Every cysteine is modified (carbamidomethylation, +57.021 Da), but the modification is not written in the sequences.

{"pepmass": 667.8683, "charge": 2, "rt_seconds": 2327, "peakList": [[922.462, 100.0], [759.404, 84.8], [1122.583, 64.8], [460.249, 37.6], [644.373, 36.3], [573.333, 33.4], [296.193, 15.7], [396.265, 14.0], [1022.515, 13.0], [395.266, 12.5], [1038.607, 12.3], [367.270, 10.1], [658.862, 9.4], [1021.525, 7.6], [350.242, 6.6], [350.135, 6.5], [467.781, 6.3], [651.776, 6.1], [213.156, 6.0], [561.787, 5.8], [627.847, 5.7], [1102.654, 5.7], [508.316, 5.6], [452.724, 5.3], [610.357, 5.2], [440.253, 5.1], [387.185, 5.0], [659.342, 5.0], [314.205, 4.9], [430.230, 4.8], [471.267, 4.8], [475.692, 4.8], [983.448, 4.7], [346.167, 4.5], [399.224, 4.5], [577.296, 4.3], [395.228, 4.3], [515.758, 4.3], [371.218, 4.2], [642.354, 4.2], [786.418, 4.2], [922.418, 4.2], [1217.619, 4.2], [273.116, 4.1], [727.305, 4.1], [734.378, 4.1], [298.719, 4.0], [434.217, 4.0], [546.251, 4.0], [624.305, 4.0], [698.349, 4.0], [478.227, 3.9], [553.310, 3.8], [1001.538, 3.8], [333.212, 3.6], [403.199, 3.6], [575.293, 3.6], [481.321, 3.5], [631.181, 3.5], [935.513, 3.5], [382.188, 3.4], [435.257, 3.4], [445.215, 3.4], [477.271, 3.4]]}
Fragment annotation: 460.249 y4+, 573.333 y5+, 644.373 y6+, 759.404 y7+, 922.462 y8+, 1021.525 y9+, 1122.583 y10+, 561.787 y10++, 213.156 b2+, 314.205 b3+, 273.116 y2-NH3+, 452.724 y8-H2O++, 296.193 b3-H2O+, 395.266 b4-H2O+, 658.862 parent-H2O++, 659.342 parent-NH3++, 350.135 internal YDA, 399.224 internal IAVD, 477.271 internal LTVY
Sequence: VLTVYDAIAVDR
Confidence: 99%
Close rivals: none in contention
PTMs: none; Calculated mass: 1333.7242 Da; Intensity explained: 66%; Backbone bonds with an ion: 7 of 11; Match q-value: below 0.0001; Source protein: DUF2336 domain-containing protein (CCNA_00997, A0A0H3C584); Position in protein: 344-355; Taxon: Caulobacter vibrioides; Precursor neutral mass: 1333.722 Da

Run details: The biological source of the sample is Caulobacter vibrioides NA1000. The sample: strain: NA1000; material: whole cells. Proteins were subjected to digestion with trypsin. Instrument = timsTOF Pro.